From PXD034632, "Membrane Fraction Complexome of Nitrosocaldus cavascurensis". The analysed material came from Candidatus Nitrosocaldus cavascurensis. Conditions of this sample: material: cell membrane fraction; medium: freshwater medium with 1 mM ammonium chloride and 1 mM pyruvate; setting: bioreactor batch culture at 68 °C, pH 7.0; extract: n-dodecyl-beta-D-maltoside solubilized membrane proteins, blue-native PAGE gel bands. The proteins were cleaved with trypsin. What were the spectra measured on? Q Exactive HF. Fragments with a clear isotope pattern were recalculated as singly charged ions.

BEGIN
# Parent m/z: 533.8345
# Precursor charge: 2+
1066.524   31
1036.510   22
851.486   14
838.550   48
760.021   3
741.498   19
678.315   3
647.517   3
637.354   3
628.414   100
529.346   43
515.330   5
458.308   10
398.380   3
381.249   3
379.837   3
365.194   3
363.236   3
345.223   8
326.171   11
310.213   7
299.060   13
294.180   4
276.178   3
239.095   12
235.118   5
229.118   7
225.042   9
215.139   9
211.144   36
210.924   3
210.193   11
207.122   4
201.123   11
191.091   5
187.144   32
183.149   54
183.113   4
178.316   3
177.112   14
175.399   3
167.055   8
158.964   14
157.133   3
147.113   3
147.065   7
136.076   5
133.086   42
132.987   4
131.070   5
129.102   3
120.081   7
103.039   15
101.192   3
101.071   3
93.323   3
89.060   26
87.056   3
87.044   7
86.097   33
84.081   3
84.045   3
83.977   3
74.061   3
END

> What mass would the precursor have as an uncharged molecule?
The value is 1065.654 Da, the product of (m/z − 1.00728) and 2.

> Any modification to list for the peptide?
No, none.

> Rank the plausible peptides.
LDPIVALGRL, probability 0.99

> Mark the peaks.
y3+: 345.223
y4+: 458.308
y5+: 529.346
y6+: 628.414
y7+: 741.498
y8+: 838.550
b2+: 229.118
b3+: 326.171
a2+: 201.123
internal PIV: 310.213
internal PIVA: 381.249
imm L/I: 86.097

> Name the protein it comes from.
ABC efflux transporter, FtsX-domain permease protein (NCAV_1625, A0A2K5AT08), residues 405 to 414.

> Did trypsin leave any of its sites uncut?
1, located after R9.

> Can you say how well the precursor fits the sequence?
The theoretical value, m/z 533.8346, yields a relative error of -0.2 ppm.

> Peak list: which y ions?
y3, y4, y5, y6, y7 and y8.